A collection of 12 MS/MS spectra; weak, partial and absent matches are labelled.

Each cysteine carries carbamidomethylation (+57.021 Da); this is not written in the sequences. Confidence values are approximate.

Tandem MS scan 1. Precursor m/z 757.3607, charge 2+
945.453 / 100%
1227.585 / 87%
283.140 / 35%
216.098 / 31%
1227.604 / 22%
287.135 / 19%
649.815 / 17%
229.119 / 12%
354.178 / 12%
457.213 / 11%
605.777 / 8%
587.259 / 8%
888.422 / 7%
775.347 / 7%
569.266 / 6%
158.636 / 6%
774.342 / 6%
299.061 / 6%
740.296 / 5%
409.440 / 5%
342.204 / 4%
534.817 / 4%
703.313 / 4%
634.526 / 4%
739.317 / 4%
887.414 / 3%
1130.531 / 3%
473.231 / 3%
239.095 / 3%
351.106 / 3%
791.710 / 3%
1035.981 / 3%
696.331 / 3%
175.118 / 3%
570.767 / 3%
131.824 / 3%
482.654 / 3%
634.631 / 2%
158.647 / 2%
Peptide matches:
1) SQAPGQPGASQWGSR (prob. 90%)
Mass error: -0.1 ppm
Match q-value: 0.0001
Residues the ladder does not order: S1-Q2, G5-Q6, P7-S14
Explained peaks:
- y1, 175.118
- b2, 216.098
- int(PGQ), 283.140
- b3, 287.135
- int(QAPG), 354.178
- y9^2+, 473.231
- b6, 569.266
- y12-NH3^2+, 605.777
- y13^2+, 649.815
- y6-NH3, 703.313
- y9, 945.453
- y11, 1130.531
- y12, 1227.585

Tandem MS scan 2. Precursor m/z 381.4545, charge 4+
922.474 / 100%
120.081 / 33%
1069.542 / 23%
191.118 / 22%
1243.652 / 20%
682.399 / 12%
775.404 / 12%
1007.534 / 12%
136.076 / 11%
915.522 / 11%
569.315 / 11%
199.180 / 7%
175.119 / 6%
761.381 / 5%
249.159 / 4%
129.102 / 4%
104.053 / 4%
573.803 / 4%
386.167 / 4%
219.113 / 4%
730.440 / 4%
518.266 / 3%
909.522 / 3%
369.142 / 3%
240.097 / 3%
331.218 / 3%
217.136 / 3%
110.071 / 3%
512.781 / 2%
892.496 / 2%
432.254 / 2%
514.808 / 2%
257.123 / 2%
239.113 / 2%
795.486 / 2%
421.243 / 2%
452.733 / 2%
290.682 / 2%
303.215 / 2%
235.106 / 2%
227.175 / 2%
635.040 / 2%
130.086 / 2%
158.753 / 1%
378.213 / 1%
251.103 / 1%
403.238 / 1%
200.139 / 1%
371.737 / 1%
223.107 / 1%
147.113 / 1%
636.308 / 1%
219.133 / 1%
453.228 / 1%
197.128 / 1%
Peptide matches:
1) QQELDNLLHEKR (prob. 99%)
Mass error: -0.7 ppm
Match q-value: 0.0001
Residues the ladder does not order: none
Explained peaks:
- imm(H), 110.071
- y1, 175.119
- b2-H2O, 239.113
- b2-NH3, 240.097
- b2, 257.123
- y2, 303.215
- b3-NH3, 369.142
- b3, 386.167
- y3, 432.254
- y8^2+, 512.781
- y4, 569.315
- y5, 682.399
- y6, 795.486
- y7-NH3, 892.496
- y7, 909.522
- y8-NH3, 1007.534

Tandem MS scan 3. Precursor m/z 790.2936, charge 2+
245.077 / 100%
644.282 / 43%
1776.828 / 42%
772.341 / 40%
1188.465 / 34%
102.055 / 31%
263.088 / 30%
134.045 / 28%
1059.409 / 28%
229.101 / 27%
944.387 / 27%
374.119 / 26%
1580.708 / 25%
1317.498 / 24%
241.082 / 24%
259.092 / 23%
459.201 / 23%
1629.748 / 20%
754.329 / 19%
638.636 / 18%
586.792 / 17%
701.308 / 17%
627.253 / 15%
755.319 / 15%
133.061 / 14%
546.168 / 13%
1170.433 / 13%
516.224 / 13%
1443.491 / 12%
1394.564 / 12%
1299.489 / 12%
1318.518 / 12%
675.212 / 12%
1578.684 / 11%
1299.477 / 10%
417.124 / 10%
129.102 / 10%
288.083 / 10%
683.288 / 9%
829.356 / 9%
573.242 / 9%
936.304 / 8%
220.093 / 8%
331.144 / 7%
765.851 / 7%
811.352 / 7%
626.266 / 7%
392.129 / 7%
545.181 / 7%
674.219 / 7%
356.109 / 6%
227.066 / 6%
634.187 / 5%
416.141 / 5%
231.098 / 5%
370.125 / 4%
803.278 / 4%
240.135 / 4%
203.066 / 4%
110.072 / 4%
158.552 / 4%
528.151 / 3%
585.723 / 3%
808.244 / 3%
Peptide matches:
1) QSREDCGCHCDR (prob. 60%)
Explained peaks:
- imm(E), 102.055
- imm(H), 110.072

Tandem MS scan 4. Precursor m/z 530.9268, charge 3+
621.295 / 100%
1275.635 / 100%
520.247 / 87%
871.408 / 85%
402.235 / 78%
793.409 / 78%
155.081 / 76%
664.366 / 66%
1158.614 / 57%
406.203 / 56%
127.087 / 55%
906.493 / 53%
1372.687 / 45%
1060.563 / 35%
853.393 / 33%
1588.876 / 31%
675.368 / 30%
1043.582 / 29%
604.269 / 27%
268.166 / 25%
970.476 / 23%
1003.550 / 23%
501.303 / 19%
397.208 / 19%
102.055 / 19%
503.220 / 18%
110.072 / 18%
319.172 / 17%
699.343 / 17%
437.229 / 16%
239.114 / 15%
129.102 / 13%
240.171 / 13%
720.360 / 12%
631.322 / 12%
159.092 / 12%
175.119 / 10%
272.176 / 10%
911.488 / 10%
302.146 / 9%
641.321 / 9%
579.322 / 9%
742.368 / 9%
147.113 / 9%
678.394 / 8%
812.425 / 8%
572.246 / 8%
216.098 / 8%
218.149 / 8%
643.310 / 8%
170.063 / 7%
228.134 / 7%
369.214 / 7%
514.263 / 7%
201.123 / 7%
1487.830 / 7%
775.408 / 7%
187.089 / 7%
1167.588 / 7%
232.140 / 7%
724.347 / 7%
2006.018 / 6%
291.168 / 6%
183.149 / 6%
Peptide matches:
1) WIHFGTEVTNSSGR (prob. 99%)
Mass error: -0.1 ppm
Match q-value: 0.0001
Residues the ladder does not order: W1-H3, F4-G5
Explained peaks:
- imm(E), 102.055
- imm(H), 110.072
- imm(W), 159.092
- y1, 175.119
- y2, 232.140
- a2, 272.176
- y3-NH3, 302.146
- y3, 319.172
- y4, 406.203
- b3, 437.229
- y5-NH3, 503.220
- y5, 520.247
- y6-NH3, 604.269
- y6, 621.295
- b5, 641.321
- y7, 720.360
- b6, 742.368
- b7-H2O, 853.393
- b7, 871.408
- b8, 970.476

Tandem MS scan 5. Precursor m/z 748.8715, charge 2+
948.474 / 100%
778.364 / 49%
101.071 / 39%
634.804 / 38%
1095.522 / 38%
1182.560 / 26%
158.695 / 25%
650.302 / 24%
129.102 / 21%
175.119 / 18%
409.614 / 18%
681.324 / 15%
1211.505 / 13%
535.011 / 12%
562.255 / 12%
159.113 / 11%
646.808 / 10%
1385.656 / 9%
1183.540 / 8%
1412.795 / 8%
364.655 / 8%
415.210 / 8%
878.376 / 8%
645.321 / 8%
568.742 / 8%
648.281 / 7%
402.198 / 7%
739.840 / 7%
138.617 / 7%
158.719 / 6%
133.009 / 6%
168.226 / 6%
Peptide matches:
1) VSQSFGLQTTSADR (prob. 90%)
Mass error: +1.2 ppm
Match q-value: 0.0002
Residues the ladder does not order: V1-Q3, F5-L7, T10-D13
Explained peaks:
- imm(Q), 101.071
- a2, 159.113
- y1, 175.119
- b4, 402.198
- y12-H2O^2+, 646.808
- y6, 650.302
- y7, 778.364
- b9, 948.474
- y10, 1095.522
- y11, 1182.560

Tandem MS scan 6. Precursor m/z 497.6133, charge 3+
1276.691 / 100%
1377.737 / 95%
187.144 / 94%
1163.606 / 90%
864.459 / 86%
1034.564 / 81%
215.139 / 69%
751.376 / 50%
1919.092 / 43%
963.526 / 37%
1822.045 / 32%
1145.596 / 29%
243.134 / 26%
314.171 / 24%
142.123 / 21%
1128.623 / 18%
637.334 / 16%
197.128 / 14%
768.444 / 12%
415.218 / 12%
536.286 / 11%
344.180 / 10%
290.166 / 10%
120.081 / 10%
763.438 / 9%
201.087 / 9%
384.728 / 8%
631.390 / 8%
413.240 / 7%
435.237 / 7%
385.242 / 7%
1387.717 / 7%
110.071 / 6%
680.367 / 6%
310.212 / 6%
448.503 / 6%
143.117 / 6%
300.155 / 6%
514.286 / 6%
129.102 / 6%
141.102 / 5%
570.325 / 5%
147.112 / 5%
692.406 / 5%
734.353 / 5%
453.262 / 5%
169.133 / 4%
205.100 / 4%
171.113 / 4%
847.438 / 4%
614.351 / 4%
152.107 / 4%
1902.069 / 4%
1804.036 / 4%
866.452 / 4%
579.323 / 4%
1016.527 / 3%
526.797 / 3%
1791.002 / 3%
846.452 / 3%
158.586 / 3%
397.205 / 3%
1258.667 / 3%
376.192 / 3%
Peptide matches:
1) ITLEAVLNTTCKK (prob. 99%)
Mass error: +0.4 ppm
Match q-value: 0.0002
Residues the ladder does not order: C11-K12
Explained peaks:
- y1-H2O, 129.102
- int(AV-CO), 143.117
- y1, 147.112
- int(AV), 171.113
- a2, 187.144
- b2-H2O, 197.128
- int(EA), 201.087
- b2, 215.139
- int(LE), 243.134
- int(EAV), 300.155
- b3-H2O, 310.212
- int(LEA), 314.171
- int(TLE), 344.180
- y6^2+, 376.192
- int(LEAV), 413.240
- int(TLEA), 415.218
- y3, 435.237
- y4, 536.286
- y5, 637.334
- y12-H2O^2+, 680.367
- y6-NH3, 734.353
- y6, 751.376
- y7-H2O, 846.452
- y7-NH3, 847.438
- y7, 864.459
- y8, 963.526
- y9, 1034.564
- y10-H2O, 1145.596
- y10, 1163.606
- y11, 1276.691
- y12, 1377.737

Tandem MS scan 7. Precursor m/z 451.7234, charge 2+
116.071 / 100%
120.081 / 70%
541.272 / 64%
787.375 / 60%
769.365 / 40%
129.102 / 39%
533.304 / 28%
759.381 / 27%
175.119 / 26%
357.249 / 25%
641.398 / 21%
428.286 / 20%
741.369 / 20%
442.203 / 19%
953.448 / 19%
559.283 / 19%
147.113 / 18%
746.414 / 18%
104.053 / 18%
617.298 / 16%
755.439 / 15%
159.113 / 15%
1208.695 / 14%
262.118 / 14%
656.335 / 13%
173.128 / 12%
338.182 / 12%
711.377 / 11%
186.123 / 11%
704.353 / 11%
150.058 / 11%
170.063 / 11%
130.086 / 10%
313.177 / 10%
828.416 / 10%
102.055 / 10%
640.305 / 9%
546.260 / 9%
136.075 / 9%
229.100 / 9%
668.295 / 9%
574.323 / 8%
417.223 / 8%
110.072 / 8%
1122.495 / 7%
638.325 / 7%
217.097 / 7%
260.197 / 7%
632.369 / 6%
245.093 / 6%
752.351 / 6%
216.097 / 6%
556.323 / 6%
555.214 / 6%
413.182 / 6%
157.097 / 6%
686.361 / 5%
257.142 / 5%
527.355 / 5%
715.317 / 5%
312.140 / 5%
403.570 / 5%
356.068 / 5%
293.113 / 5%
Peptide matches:
1) ESSRVPMP (prob. 95%)
Mass error: -0.6 ppm
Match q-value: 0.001
Residues the ladder does not order: E1-S2, S3-V5
Explained peaks:
- a1, 102.055
- imm(M), 104.053
- y1, 116.071
- y2-H2O, 229.100
- b4-H2O, 442.203
- b5-H2O, 541.272
- b5, 559.283
- b6-H2O, 638.325
- b6, 656.335
- y6, 686.361
- a7, 759.381
- b7-H2O, 769.365
- b7, 787.375

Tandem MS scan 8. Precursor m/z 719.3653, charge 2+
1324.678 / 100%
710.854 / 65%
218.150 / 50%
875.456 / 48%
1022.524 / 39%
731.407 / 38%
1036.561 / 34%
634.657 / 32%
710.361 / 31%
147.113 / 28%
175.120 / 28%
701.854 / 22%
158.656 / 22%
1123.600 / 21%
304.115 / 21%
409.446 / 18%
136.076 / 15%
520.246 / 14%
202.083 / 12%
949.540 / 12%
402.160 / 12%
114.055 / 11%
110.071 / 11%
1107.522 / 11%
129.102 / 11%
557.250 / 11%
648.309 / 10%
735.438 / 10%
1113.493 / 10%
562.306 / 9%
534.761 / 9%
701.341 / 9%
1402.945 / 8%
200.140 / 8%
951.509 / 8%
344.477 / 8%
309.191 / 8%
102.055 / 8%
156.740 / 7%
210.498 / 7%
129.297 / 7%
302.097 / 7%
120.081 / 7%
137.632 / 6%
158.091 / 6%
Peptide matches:
1) [Acetyl]-ASNSSDVKEFLAK (prob. 99%)
Mass error: +0.9 ppm
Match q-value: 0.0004
Residues the ladder does not order: S2-N3, D6-V7, K8-L11
Explained peaks:
- imm(E), 102.055
- b1, 114.055
- imm(F), 120.081
- y1-H2O, 129.102
- y1, 147.113
- y2-H2O, 200.140
- int(SN), 202.083
- y2, 218.150
- b4, 402.160
- y10^2+, 562.306
- precursor-H2O^2+, 710.361
- precursor-NH3^2+, 710.854
- y6, 735.438
- y8, 949.540
- y9, 1036.561
- y10, 1123.600
- y12, 1324.678

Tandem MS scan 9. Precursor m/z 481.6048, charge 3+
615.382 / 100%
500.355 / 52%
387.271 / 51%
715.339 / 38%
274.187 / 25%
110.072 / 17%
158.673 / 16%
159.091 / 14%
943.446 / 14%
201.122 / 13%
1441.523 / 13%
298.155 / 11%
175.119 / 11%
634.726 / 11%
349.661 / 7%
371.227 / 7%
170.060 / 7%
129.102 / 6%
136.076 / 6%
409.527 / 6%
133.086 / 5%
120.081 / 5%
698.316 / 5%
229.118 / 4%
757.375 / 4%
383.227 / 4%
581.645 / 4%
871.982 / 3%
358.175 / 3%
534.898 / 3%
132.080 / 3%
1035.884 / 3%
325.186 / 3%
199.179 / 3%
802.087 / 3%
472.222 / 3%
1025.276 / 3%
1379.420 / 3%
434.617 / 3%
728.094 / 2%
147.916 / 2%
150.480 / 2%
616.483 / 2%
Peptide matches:
1) WKLGDDIDLIVR (prob. 99%)
Mass error: -0.2 ppm
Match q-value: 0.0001
Residues the ladder does not order: W1-D6
Explained peaks:
- imm(W), 159.091
- y1, 175.119
- int(DI-CO), 201.122
- int(DI), 229.118
- y2, 274.187
- b2-NH3, 298.155
- b6-NH3^2+, 349.661
- b6^2+, 358.175
- y3, 387.271
- y4, 500.355
- y5, 615.382
- b6-NH3, 698.316
- b6, 715.339
- b8, 943.446

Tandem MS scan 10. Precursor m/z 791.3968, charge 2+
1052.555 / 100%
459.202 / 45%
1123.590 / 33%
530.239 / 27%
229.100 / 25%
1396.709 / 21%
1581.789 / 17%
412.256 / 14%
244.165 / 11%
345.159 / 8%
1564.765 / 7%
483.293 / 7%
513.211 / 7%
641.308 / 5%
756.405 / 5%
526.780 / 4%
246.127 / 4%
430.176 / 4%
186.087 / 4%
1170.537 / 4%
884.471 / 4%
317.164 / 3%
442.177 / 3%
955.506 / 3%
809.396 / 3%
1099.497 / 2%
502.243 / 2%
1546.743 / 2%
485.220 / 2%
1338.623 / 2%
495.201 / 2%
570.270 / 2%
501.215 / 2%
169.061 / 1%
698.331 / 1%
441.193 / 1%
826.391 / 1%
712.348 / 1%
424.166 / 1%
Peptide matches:
1) QGIIDM[Oxidation]VLATEM[Oxidation]TK (prob. 60%)
Explained peaks:
- b2-NH3, 169.061
- b2, 186.087
- b4, 412.256
- y7, 809.396
- y10, 1170.537
- y12, 1396.709
- precursor, 1581.789

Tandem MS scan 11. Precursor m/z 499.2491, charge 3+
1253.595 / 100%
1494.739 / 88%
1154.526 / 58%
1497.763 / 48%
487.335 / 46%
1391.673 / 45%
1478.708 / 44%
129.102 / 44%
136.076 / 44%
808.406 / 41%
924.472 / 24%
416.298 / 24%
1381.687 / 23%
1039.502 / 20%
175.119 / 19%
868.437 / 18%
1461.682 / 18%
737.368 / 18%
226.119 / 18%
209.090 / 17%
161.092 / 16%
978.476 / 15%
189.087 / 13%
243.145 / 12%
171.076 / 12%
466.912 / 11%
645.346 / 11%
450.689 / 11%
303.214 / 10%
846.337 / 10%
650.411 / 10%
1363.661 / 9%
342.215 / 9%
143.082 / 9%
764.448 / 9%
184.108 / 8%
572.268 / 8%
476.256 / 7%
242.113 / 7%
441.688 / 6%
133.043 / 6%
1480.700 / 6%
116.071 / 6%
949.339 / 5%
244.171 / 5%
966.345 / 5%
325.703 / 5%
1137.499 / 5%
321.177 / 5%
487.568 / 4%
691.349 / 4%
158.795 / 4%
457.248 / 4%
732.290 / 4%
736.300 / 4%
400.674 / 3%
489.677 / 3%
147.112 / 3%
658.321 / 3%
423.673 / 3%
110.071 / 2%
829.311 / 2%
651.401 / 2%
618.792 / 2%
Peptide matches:
1) NKVDDCNYAIKR (prob. 99%)
Mass error: +0.4 ppm
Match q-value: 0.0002
Residues the ladder does not order: none
Explained peaks:
- imm(C(cam)), 133.043
- imm(Y), 136.076
- y1, 175.119
- b2-NH3, 226.119
- b2, 243.145
- y4^2+, 244.171
- y2, 303.214
- y5^2+, 325.703
- b3, 342.215
- y3, 416.298
- b7^2+, 423.673
- y4, 487.335
- b5, 572.268
- y10-NH3^2+, 618.792
- y11^2+, 691.349
- y6, 764.448
- b7-NH3, 829.311
- b7, 846.337
- y7, 924.472
- y8, 1039.502
- y9-NH3, 1137.499
- y9, 1154.526
- y10, 1253.595
- y11, 1381.687

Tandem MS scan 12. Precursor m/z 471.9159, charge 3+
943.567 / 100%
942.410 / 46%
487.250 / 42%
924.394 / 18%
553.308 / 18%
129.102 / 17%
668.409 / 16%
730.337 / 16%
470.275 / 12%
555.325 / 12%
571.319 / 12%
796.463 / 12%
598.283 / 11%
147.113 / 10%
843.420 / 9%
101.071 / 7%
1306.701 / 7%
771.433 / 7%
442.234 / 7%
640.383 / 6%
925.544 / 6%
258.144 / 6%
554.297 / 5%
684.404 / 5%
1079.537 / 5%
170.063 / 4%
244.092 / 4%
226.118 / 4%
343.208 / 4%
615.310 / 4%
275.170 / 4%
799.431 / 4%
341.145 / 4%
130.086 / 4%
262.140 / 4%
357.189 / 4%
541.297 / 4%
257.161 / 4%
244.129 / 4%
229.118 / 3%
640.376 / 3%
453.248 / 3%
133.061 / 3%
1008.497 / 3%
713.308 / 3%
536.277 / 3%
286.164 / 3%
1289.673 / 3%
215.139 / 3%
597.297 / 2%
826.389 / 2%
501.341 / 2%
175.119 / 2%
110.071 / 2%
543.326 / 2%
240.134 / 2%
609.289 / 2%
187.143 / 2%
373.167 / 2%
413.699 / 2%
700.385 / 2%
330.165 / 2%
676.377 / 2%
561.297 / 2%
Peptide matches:
1) KNNLTLDQPQDK (prob. 99%)
Mass error: -0.1 ppm
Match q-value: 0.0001
Residues the ladder does not order: K1-N3, P9-Q10
Explained peaks:
- imm(Q), 101.071
- y1-H2O, 129.102
- y1-NH3, 130.086
- y1, 147.113
- b2-NH3, 226.118
- y4^2+, 244.129
- y2, 262.140
- b5^2+, 286.164
- int(TLD), 330.165
- int(DQP), 341.145
- b3, 357.189
- y3-NH3, 373.167
- y7-NH3^2+, 413.699
- b4-NH3, 453.248
- b4, 470.275
- y4, 487.250
- a5, 543.326
- b5-H2O, 553.308
- b5-NH3, 554.297
- b5, 571.319
- y5-H2O, 597.297
- y5-NH3, 598.283
- y5, 615.310
- b6, 684.404
- y6-NH3, 713.308
- y6, 730.337
- a7, 771.433
- b7, 799.431
- y7-NH3, 826.389
- y7, 843.420

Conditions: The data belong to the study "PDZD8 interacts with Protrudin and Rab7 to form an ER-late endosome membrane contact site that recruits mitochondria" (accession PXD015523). Source organism: Homo sapiens. Proteolytic enzyme: trypsin. Analysis was carried out on Q Exactive Plus. Fragment peaks have been charge-reduced to 1+ wherever their charge could be determined.